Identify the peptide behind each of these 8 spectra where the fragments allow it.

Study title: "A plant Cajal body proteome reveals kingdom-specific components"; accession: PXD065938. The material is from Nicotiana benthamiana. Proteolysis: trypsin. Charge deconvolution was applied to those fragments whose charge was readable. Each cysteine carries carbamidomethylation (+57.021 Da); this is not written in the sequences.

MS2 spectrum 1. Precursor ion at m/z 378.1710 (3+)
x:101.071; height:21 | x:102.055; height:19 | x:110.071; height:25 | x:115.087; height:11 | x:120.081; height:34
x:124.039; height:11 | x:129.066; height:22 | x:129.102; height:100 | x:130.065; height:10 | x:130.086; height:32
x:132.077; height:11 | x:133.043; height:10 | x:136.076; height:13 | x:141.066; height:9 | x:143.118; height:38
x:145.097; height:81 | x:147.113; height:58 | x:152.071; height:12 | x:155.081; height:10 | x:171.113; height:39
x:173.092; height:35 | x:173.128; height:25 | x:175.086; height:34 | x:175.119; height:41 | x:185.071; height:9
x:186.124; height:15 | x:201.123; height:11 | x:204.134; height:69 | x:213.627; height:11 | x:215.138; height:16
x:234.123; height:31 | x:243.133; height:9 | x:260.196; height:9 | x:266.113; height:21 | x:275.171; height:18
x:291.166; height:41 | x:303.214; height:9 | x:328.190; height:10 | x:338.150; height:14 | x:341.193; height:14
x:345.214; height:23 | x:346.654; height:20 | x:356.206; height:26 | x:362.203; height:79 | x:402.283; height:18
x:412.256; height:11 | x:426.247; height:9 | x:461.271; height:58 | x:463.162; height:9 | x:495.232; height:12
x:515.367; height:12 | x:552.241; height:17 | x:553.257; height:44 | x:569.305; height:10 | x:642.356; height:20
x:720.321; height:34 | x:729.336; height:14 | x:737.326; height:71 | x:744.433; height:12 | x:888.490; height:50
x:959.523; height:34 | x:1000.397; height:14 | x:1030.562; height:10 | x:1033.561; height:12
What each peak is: 102.06: imm. E, 110.07: imm. H, 129.10: y1-H2O, 130.09: y1-NH3, 133.04: imm. C(cam), 147.11: y1, 186.12: y2-H2O, 204.13: y2, 215.14: a2, 243.13: b2, 341.19: y3, 569.31: y5, 729.34: y6, 1000.40: y8-H2O
Leading candidate: IECCDIHGK via the M+1 peak
Match confidence: 0.99
Could also be: n/a
Mods: only the fixed ones; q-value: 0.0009

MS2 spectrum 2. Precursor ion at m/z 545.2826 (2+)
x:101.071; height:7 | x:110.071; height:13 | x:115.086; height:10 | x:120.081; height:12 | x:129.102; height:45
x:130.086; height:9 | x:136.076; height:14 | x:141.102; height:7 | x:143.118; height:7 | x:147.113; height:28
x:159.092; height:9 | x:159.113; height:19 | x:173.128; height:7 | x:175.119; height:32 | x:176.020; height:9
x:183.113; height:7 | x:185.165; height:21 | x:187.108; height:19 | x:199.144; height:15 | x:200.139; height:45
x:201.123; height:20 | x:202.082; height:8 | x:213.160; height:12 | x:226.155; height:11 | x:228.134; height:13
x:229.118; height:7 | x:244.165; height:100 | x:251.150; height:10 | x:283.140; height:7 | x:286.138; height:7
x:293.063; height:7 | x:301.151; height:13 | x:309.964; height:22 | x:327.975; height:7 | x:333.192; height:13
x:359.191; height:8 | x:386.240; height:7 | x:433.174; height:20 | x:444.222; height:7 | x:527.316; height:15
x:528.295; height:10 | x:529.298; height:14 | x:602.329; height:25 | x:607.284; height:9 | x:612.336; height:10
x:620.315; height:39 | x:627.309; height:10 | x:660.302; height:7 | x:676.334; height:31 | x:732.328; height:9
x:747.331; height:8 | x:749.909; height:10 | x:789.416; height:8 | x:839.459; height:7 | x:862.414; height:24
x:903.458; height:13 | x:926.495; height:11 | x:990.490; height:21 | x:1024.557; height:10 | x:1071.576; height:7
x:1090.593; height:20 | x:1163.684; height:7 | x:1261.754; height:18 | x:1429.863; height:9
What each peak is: 129.10: y1-H2O, 130.09: y1-NH3, 147.11: y1, 159.11: a2, 187.11: b2, 226.16: y2-H2O, 244.17: y2, 283.14: b3-H2O, 286.14: internal GID, 301.15: b3, 359.19: y3, 433.17: internal M[Oxidation]GID, 529.30: y5, 612.34: y6-CH4SO, 676.33: y6, 789.42: y7, 839.46: y8-CH4SO, 903.46: y8, 926.50: y9-CH4SO, 990.49: y9
Leading candidate: VSNIM[Oxidation]GIDPK
Match confidence: 0.99
Could also be: n/a
Mods: oxidation on M5; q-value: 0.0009

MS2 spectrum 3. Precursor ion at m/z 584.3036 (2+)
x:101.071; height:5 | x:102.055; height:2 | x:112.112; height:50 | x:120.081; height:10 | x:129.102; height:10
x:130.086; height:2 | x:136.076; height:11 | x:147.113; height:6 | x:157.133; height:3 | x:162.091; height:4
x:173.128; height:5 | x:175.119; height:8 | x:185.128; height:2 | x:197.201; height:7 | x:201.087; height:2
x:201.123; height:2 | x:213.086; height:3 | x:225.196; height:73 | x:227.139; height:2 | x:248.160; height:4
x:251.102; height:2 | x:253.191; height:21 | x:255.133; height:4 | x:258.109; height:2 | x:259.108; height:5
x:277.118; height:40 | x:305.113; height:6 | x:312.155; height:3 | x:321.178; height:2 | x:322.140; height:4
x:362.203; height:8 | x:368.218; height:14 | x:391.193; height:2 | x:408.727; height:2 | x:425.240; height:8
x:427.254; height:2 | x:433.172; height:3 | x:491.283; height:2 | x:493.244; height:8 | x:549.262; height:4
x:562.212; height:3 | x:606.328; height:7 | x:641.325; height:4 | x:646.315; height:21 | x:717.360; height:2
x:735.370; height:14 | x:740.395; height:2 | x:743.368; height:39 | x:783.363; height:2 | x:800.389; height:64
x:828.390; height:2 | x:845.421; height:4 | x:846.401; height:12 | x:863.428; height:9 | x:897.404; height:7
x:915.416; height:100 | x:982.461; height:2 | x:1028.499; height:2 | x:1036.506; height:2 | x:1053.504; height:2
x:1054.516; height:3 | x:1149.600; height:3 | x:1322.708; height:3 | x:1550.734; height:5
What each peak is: 102.06: imm. E, 112.11: a1, 175.12: y1, 225.20: a2, 253.19: b2, 368.22: b3, 391.19: y3, 425.24: b4, 549.26: y5, 646.32: y6, 743.37: y7, 783.36: y8-NH3, 800.39: y8, 897.40: y9-H2O, 915.42: y9, 1028.50: y10
Leading candidate: [Delta:H(2)C(2)]-ILDGPPGTSER
Match confidence: 0.70
Could also be: n/a

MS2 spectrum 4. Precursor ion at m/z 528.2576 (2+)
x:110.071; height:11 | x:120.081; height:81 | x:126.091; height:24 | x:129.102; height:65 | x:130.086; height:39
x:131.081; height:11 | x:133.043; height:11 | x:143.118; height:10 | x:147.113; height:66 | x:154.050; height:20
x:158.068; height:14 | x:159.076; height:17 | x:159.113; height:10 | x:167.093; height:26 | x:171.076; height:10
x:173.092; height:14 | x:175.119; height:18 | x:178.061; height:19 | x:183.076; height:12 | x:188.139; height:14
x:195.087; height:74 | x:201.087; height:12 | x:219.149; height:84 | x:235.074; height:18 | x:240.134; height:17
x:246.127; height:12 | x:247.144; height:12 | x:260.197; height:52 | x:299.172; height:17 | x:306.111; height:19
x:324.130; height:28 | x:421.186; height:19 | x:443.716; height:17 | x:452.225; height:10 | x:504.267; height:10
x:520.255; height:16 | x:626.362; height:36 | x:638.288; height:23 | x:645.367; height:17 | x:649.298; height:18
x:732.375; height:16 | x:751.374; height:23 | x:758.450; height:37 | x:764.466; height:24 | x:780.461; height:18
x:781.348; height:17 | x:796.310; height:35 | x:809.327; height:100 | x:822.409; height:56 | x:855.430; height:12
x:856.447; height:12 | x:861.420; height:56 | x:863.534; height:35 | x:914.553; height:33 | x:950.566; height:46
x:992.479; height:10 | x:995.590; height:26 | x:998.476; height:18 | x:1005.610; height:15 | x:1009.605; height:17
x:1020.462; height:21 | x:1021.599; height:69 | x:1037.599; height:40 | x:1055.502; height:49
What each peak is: 110.07: imm. H, 129.10: y1-H2O, 130.09: y1-NH3, 147.11: y1, 167.09: a2, 195.09: b2, 260.20: y2, 324.13: b3, 504.27: y4, 732.38: y6, 796.31: b7, 861.42: y7, 998.48: y8, 1055.50: precursor
Leading candidate: GHELDEDLK
Match confidence: 0.90
Could also be: n/a
Mods: none; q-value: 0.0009

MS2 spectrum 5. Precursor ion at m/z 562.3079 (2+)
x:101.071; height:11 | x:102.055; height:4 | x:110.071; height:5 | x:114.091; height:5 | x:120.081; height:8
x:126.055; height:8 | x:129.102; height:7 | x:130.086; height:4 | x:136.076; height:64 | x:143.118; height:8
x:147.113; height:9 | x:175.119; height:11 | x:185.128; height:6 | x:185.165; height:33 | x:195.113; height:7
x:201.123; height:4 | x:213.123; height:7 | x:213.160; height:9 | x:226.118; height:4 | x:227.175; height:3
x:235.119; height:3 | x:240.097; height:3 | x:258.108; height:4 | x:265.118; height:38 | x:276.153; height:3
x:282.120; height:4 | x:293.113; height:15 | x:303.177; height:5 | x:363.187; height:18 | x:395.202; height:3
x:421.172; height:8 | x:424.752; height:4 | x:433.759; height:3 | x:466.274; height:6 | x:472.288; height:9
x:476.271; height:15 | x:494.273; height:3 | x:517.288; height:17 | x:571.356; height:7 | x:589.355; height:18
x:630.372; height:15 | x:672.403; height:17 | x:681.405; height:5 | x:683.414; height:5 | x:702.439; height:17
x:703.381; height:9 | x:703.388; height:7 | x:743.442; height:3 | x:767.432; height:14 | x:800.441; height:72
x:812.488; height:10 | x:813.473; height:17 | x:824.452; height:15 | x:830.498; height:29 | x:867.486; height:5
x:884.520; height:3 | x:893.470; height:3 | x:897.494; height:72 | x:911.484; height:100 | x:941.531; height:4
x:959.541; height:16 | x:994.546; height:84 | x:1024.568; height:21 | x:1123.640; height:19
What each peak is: 101.07: imm. Q, 102.06: imm. E, 129.10: y1-H2O, 130.09: y1-NH3, 136.08: imm. Y, 147.11: y1, 265.12: a2, 276.15: y2, 293.11: b2, 363.19: y3, 421.17: b3, 476.27: y4, 589.36: y5, 702.44: y6, 812.49: y7-H2O, 813.47: y7-NH3, 830.50: y7, 941.53: y8-H2O, 959.54: y8
Leading candidate: YEQLLLSEK via the M+1 peak
Match confidence: 0.99
Could also be: n/a
Mods: none; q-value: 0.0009

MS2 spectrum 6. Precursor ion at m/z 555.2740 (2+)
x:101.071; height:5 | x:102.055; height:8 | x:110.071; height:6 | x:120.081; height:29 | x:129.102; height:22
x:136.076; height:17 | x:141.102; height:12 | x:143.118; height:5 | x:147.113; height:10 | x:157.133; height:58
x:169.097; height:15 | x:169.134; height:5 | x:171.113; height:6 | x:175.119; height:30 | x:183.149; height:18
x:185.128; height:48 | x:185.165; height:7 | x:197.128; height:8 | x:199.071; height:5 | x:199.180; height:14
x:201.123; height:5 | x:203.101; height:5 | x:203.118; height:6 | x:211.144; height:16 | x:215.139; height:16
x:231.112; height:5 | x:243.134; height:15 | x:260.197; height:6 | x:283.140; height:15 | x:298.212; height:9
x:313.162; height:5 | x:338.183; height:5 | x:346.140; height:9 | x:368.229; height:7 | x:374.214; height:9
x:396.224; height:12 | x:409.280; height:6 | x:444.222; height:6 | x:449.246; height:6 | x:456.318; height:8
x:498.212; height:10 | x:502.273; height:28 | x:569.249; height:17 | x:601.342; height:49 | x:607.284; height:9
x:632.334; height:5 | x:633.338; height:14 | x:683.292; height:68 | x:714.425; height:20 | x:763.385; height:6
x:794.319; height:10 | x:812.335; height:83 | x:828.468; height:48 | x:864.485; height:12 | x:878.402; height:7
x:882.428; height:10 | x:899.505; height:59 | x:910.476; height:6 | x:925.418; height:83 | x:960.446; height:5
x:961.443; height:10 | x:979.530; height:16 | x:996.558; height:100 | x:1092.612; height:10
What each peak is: 136.08: imm. Y, 157.13: a2, 175.12: y1, 185.13: b2, 298.21: b3, 338.18: y2, 498.21: y3, 569.25: y4, 683.29: y5, 812.34: y6, 925.42: y7
Leading candidate: ALLQ[Deamidated]NACYR
Match confidence: 0.99
Could also be: n/a
Mods: deamidation on Q4; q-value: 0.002

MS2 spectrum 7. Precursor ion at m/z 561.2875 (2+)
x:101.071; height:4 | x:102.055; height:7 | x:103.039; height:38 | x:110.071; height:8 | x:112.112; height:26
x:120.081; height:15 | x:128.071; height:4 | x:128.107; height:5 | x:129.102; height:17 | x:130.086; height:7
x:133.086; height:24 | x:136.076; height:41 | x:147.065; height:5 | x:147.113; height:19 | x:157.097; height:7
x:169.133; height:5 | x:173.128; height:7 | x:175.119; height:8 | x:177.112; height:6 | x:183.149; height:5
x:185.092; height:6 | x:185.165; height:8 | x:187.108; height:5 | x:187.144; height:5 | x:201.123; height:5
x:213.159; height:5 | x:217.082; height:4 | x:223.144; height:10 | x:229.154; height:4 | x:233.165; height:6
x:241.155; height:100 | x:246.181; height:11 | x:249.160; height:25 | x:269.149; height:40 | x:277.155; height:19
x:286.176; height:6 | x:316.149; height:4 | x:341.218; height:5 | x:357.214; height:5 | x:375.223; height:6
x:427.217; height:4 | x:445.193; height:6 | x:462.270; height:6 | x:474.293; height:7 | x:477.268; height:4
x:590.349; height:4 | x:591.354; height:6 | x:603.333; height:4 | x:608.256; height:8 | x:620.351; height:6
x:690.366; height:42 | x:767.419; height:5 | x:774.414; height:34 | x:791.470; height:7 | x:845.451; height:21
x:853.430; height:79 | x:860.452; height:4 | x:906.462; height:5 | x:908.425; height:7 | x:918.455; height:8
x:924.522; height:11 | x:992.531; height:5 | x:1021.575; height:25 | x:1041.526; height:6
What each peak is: 102.06: imm. E, 128.07: a1, 129.10: y1-H2O, 130.09: y1-NH3, 136.08: imm. Y, 147.11: y1, 217.08: internal SE, 229.15: y2-NH3, 241.16: a2, 246.18: y2, 249.16: internal LY-CO, 269.15: b2, 277.16: internal LY, 316.15: internal SEV, 357.21: y3-H2O, 375.22: y3, 427.22: y7^2+, 445.19: internal SEVE, 474.29: y4, 603.33: y5, 690.37: y6, 853.43: y7
Leading candidate: [Delta:H(2)C(2)]-ELYSEVEVK
Match confidence: 0.80
Could also be: n/a

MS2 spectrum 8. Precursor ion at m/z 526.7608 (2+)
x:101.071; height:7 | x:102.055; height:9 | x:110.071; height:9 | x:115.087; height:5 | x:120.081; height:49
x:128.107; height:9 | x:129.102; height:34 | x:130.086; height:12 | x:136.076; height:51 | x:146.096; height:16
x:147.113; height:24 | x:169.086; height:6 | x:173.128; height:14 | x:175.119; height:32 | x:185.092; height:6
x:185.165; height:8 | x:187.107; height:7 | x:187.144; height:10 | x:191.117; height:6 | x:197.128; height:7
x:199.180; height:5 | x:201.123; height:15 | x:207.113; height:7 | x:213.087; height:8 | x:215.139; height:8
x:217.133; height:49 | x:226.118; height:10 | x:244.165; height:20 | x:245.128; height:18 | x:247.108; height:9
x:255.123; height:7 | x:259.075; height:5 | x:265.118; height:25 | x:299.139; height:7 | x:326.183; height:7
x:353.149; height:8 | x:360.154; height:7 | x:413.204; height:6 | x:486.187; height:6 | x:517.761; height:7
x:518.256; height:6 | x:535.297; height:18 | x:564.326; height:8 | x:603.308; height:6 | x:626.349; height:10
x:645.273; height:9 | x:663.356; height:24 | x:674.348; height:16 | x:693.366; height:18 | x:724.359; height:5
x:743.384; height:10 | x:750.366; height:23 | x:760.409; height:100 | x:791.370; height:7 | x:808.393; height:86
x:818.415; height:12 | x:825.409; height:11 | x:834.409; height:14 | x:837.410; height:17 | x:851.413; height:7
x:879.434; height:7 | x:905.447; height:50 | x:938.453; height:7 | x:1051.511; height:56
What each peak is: 102.06: imm. E, 120.08: imm. F, 146.10: a1, 175.12: y1, 217.13: a2, 245.13: b2, 360.15: b3, 517.76: precursor-H2O^2+, 564.33: y4, 693.37: y5, 791.37: y6-NH3, 808.39: y6, 879.43: y7
Leading candidate: [Delta:H(2)C(2)]-FADENFKR
Match confidence: 0.55
Could also be: n/a